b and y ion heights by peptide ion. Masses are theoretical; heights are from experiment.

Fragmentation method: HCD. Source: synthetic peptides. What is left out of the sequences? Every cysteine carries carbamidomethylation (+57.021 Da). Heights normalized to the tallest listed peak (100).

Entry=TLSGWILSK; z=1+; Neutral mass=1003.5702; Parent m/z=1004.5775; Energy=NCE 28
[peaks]
234.1448 : 23 "y2"
347.2289 : 70 "y3"
460.3130 : 78 "y4"
545.2719 : 100 "b5"
646.3923 : 21 "y5"
658.3559 : 94 "b6"
703.4138 : 31 "y6"
771.4399 : 60 "b7"
790.4457 : 77 "y7"
858.4720 : 22 "b8"

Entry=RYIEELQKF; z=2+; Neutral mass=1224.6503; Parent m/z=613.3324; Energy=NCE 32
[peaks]
166.0863 : 5 "y1"
294.1812 : 33 "y2"
346.1741 : 2 "b5++"
422.2398 : 2 "y3"
433.2558 : 6 "b3"
530.7929 : 1 "b8++"
535.3239 : 2 "y4"
562.2984 : 16 "b4"
664.3665 : 3 "y5"
691.3409 : 76 "b5"
804.4250 : 63 "b6"
932.4836 : 100 "b7"
1060.5786 : 3 "b8"

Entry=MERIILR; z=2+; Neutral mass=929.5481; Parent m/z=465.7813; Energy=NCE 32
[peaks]
175.1190 : 100 "y1"
261.0904 : 15 "b2"
288.2030 : 16 "y2"
335.7398 : 59 "y5++"
400.2610 : 8 "y6++"
401.2871 : 22 "y3"
417.1915 : 13 "b3"
514.3712 : 36 "y4"
530.2755 : 13 "b4"
643.3596 : 49 "b5"
756.4437 : 48 "b6"

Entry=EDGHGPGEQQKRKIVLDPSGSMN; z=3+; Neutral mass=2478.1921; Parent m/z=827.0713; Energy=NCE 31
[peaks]
133.0608 : 60 "y1"
264.1013 : 43 "y2"
351.1333 : 6 "y3"
408.1548 : 6 "y4"
439.1572 : 22 "b4"
496.1786 : 24 "b5"
592.2396 : 61 "y6"
593.2314 : 16 "b6"
707.2665 : 5 "y7"
724.3555 : 15 "b13++"
779.2955 : 7 "b8"
780.8975 : 9 "b14++"
830.4317 : 13 "b15++"
886.9738 : 14 "b16++"
944.4872 : 100 "b17++"
992.5176 : 6 "y18++"
993.0136 : 9 "b18++"
1021.0284 : 17 "y19++"
1036.5297 : 10 "b19++"
1065.0403 : 10 "b20++"
1108.5564 : 36 "b21++"
1174.0765 : 12 "b22++"
1175.5820 : 5 "y22++"

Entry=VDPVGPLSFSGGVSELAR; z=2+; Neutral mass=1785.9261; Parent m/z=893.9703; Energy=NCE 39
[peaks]
175.1190 : 25 "y1"
215.1026 : 10 "b2"
246.1561 : 6 "y2"
312.1554 : 28 "b3"
359.2401 : 16 "y3"
411.2238 : 1 "b4"
468.2453 : 7 "b5"
488.2827 : 6 "y4"
575.3148 : 14 "y5"
660.3513 : 2 "y13++"
674.3832 : 2 "y6"
731.4046 : 13 "y7"
786.9227 : 2 "y16++"
788.4261 : 39 "y8"
875.4581 : 80 "y9"
1022.5266 : 66 "y10"
1109.5586 : 97 "y11"
1222.6426 : 22 "y12"
1319.6954 : 62 "y13"
1376.7168 : 100 "y14"
1475.7853 : 13 "y15"
1572.8380 : 5 "y16"

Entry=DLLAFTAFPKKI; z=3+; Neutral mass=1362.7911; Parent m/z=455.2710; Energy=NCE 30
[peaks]
132.1019 : 12 "y1"
229.1183 : 92 "b2"
243.1759 : 8 "y4++"
260.1969 : 38 "y2"
316.7101 : 8 "y5++"
342.2024 : 8 "b3"
388.2918 : 8 "y3"
402.7525 : 33 "y7++"
476.2867 : 71 "y8++"
485.3446 : 100 "y4"
511.8053 : 62 "y9++"
568.3474 : 33 "y10++"
632.4130 : 50 "y5"
703.4501 : 54 "y6"
804.4978 : 67 "y7"
951.5662 : 38 "y8"
1022.6033 : 17 "y9"

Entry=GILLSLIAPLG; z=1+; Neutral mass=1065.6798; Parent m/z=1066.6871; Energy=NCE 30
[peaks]
171.1128 : 7 "b2"
189.1234 : 4 "y2"
284.1969 : 63 "b3"
286.1761 : 70 "y3"
357.2133 : 32 "y4"
397.2809 : 33 "b4"
484.3130 : 100 "b5"
597.3970 : 82 "b6"
710.4811 : 12 "b7"
781.5182 : 11 "b8"

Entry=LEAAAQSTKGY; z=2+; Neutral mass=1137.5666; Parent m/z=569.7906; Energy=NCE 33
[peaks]
182.0812 : 19 "y1"
239.1026 : 9 "y2"
243.1339 : 100 "b2"
314.1711 : 45 "b3"
342.1716 : 10 "y6++"
367.1976 : 29 "y3"
377.6901 : 3 "y7++"
385.2082 : 10 "b4"
456.2453 : 3 "b5"
468.2453 : 19 "y4"
513.2485 : 2 "y10++"
555.2773 : 37 "y5"
671.3359 : 2 "b7"
683.3359 : 19 "y6"
754.3730 : 40 "y7"
825.4101 : 32 "y8"
896.4472 : 71 "y9"
1025.4899 : 16 "y10"

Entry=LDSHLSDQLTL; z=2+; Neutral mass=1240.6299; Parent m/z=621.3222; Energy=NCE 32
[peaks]
132.1019 : 25 "y1"
229.1183 : 6 "b2"
233.1496 : 100 "y2"
346.2336 : 2 "y3"
384.6798 : 4 "b7++"
448.7090 : 19 "b8++"
453.2092 : 27 "b4"
505.2511 : 4 "b9++"
555.7749 : 16 "b10++"
566.2933 : 33 "b5"
589.3192 : 2 "y5"
653.3253 : 11 "b6"
768.3522 : 26 "b7"
896.4108 : 84 "b8"
1009.4949 : 28 "b9"
1110.5426 : 3 "b10"

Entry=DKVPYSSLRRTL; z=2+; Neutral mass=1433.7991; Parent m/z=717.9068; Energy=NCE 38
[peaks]
132.1019 : 4 "y1"
244.1292 : 87 "b2"
343.1976 : 66 "b3"
389.2507 : 11 "y3"
546.8116 : 100 "y9++"
596.3458 : 17 "y10++"
652.3595 : 6 "b11++"
660.3933 : 77 "y11++"
745.4679 : 3 "y6"
832.4999 : 5 "y7"
995.5632 : 4 "y8"
1092.6160 : 46 "y9"

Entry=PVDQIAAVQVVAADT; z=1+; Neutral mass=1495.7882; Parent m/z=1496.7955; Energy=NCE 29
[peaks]
197.1284 : 4 "b2"
312.1554 : 17 "b3"
440.2140 : 43 "b4"
553.2980 : 62 "b5"
624.3351 : 53 "b6"
695.3723 : 100 "b7"
703.3621 : 3 "y7"
794.4407 : 92 "b8"
922.4993 : 63 "b9"
1021.5677 : 66 "b10"
1120.6361 : 25 "b11"
1191.6732 : 18 "b12"
1262.7103 : 8 "b13"
1377.7373 : 4 "b14"